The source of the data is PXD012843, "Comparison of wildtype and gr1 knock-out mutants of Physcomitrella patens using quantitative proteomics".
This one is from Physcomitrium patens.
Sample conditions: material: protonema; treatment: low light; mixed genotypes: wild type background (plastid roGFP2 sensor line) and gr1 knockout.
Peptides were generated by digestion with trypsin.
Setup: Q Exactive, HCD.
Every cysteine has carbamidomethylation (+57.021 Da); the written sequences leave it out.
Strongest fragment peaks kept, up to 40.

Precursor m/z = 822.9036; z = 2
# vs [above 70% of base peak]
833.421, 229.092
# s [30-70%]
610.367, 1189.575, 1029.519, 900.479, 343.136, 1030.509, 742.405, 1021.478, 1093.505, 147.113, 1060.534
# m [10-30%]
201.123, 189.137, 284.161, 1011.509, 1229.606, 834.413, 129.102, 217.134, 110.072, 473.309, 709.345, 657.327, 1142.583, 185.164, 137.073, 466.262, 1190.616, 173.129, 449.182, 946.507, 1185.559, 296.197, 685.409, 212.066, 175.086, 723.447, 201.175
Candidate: NNNLENLGWNDLTK
Certainty: 99%
Competing matches: -
Error: +1.4 ppm
Intensity explained: 33%
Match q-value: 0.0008
Protein's organism: Physcomitrium patens
Assigned peaks: y7 833.42; b2 229.09; y10 1189.58; b3 343.14; y1 147.11; y9 1060.53; y1-H2O 129.10; y8 946.51; b2-NH3 212.07
Looks chimeric with: LSLTSIEGTGPDGGIVK [z=2] - b2 201.12; y5 473.31; y8 742.41; y10 900.48; y11 1029.52